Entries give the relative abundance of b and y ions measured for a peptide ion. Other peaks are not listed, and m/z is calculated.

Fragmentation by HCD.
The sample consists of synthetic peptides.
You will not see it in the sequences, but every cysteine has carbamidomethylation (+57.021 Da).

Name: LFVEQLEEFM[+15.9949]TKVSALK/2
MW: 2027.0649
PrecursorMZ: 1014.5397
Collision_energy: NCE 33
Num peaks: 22
147.11 200 y1+
260.20 170 y2+
261.16 999 b2+
331.23 50 y3+
360.23 250 b3+
418.27 340 y4+
489.27 150 b4+
517.33 130 y5+
617.33 160 b5+
645.43 100 y6+
730.41 140 b6+
746.48 90 y7+
770.41 30 y13++
834.93 130 y14++
884.46 170 y15++
893.51 50 y8+
1040.58 200 y9+
1169.62 180 y10+
1298.67 370 y11+
1411.75 180 y12+
1539.81 50 y13+
1668.85 40 y14+

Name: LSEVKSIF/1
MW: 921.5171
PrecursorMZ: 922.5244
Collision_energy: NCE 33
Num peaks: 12
201.12 344 b2+
279.17 64 y2+
330.17 999 b3+
366.20 21 y3+
429.23 505 b4+
494.30 580 y4+
557.33 183 b5+
593.37 129 y5+
644.36 806 b6+
722.41 32 y6+
757.45 258 b7+
809.44 32 y7+

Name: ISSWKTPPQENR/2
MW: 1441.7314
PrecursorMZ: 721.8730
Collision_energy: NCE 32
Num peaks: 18
175.12 78 y1+
201.12 39 b2+
288.16 39 b3+
289.16 98 y2+
370.69 59 y6++
474.23 39 b4+
485.26 59 y8++
578.30 20 y9++
602.33 59 b5+
621.81 59 y10++
643.32 98 y5+
665.33 78 y11++
703.38 196 b6+
740.37 999 y6+
841.42 529 y7+
969.51 176 y8+
1155.59 20 y9+
1242.62 20 y10+

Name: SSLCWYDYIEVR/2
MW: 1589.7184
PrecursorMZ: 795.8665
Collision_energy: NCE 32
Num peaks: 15
175.07 80 b2+
175.12 130 y1+
274.19 230 y2+
288.16 100 b3+
403.23 160 y3+
448.19 90 b4+
516.31 110 y4+
634.27 20 b5+
652.29 40 y9++
679.38 430 y5+
794.40 509 y6+
957.47 999 y7+
1143.55 809 y8+
1303.58 370 y9+
1416.66 40 y10+

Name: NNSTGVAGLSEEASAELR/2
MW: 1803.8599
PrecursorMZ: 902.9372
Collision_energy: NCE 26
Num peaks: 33
175.12 40 y1+
229.09 210 b2+
288.20 70 y2+
316.13 70 b3+
417.17 30 b4+
417.25 60 y3+
474.19 40 b5+
488.28 50 y4+
573.26 110 b6+
575.31 100 y5+
616.81 10 y12++
644.30 80 b7+
646.35 110 y6+
701.32 30 b8+
745.38 50 y15++
775.39 110 y7+
788.89 70 y16++
814.41 70 b9+
845.92 20 y17++
901.44 20 b10+
904.44 150 y8+
991.47 589 y9+
1030.48 10 b11+
1104.55 150 y10+
1159.52 20 b12+
1161.57 809 y11+
1230.56 20 b13+
1232.61 999 y12+
1317.59 10 b14+
1331.68 120 y13+
1388.70 340 y14+
1489.75 180 y15+
1576.78 90 y16+

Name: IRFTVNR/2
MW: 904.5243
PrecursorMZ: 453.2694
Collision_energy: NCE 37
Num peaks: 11
175.12 579 y1+
259.66 20 b4++
270.19 180 b2+
289.16 80 y2+
396.73 140 y6++
417.26 40 b3+
489.28 300 y4+
518.31 310 b4+
617.38 190 b5+
636.35 999 y5+
731.42 240 b6+

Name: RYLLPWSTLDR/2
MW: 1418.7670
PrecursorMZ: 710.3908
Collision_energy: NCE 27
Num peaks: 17
175.12 999 y1+
320.17 20 b2+
403.23 20 y3+
415.24 10 b6++
433.26 50 b3+
437.72 20 y7++
546.34 280 b4+
591.31 30 y5+
829.47 60 b6+
874.44 180 y7+
916.50 50 b7+
987.53 50 y8+
1017.55 40 b8+
1100.61 50 y9+
1130.64 30 b9+
1245.66 529 b10+
1263.67 220 y10+

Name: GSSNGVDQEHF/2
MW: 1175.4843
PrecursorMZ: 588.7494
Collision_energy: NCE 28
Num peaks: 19
145.06 150 b2+
166.09 20 y1+
232.09 10 b3+
303.15 200 y2+
346.14 50 b4+
403.16 40 b5+
416.19 20 y7++
432.19 120 y3+
473.21 110 y8++
502.23 30 b6+
506.21 20 b10++
516.72 110 y9++
560.25 170 y4+
617.25 10 b7+
675.27 999 y5+
774.34 200 y6+
831.36 500 y7+
945.41 170 y8+
1032.44 90 y9+